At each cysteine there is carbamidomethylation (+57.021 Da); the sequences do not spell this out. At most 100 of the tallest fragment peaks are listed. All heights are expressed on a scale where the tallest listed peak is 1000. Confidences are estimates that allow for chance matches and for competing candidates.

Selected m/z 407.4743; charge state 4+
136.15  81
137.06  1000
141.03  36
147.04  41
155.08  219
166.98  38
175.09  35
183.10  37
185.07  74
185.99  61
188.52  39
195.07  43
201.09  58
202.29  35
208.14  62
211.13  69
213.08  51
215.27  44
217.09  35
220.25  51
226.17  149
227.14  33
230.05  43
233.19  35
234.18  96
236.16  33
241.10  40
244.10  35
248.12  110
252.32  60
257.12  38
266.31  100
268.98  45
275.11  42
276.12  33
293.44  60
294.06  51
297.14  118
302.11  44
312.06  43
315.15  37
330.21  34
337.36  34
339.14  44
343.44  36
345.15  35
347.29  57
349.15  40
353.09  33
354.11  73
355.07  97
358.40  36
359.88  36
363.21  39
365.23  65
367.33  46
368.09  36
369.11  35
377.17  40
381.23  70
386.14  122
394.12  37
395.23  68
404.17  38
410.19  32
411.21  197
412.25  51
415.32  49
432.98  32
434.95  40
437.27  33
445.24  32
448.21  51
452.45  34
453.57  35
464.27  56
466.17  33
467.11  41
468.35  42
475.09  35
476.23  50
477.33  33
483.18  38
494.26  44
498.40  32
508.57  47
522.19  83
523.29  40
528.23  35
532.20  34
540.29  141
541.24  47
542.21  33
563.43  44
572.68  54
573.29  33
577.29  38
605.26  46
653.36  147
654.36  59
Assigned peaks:
ion	m/z
y(1)	155.08
y(2)	226.17
y(3)	297.14
y(5)	411.21
y(6)	540.29
y(7)	653.36
b(2)	236.16
b(3)	365.23
y(1)-H2O	137.06
y(6)-H2O	522.19
y(5)+i	412.25
y(6)+i	541.24
y(7)+i	654.36
Proposed sequence: VK(+8)ETQEDK(+8)LEGGAAK(+8) [0.99]
Chemical formula: C49[13C]18H115N13[15N]6O26
Monoisotopic mass: 1625.8687 Da
Explained intensity: 36%
Backbone bonds with an ion: 8 of 14
Organism: Homo sapiens
Order not shown by the fragments: V1-K2, T4-K8

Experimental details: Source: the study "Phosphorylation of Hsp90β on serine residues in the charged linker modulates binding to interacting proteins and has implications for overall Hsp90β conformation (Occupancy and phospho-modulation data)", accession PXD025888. The specimen is from Homo sapiens. Instrument used: Orbitrap Fusion. Low-resolution MS/MS; allow 0.5 m/z on fragment masses.